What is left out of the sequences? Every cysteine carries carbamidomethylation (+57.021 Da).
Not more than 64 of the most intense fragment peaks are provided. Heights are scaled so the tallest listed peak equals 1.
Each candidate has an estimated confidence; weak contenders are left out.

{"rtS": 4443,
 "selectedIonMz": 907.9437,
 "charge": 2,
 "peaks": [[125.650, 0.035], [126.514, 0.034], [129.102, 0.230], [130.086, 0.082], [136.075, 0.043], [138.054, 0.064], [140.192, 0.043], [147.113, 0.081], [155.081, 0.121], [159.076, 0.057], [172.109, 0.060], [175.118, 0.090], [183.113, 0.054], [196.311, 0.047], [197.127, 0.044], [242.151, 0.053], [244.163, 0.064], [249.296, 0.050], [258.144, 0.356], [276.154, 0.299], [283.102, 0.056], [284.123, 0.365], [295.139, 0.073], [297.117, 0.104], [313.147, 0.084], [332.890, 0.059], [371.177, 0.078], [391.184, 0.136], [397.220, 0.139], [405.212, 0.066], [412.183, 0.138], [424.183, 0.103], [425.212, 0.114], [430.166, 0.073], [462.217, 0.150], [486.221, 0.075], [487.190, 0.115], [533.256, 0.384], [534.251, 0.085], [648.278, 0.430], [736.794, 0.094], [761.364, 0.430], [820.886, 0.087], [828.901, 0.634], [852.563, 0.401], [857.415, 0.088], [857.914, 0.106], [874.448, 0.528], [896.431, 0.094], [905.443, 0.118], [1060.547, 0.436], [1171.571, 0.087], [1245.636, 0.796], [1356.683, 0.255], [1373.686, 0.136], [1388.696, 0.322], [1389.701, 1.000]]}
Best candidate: TGPGEQGQSVILDAADEK, near certain, 99%
Mods: none; Chemical formula: C75H123N21O31; Error: +1.9 ppm; Matched intensity: 61%; Protein's organism: Mytilus edulis; Neutral mass: 1813.873 Da; Order not fixed by the main ion series: P3-G4, G7-Q8, S9-V10
Identified fragments:
147.11	y1
276.15	y2
391.18	y3
462.22	y4
533.26	y5
648.28	y6
761.36	y7
874.45	y8
1060.55	y10
1245.64	y12
1373.69	y13
828.90	y16++
857.42	y17++
159.08	b2
313.15	b4
129.10	y1-H2O
130.09	y1-NH3
258.14	y2-H2O
1171.57	y11-NH3
295.14	b4-H2O
424.18	b5-H2O
155.08	internal GP
284.12	internal PGE
412.18	internal PGEQ
857.91	y17++ isotope

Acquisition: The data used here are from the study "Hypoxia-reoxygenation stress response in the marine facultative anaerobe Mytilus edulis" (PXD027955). The biological source of the sample is Mytilus edulis. Digestion: trypsin. Recorded on Q Exactive.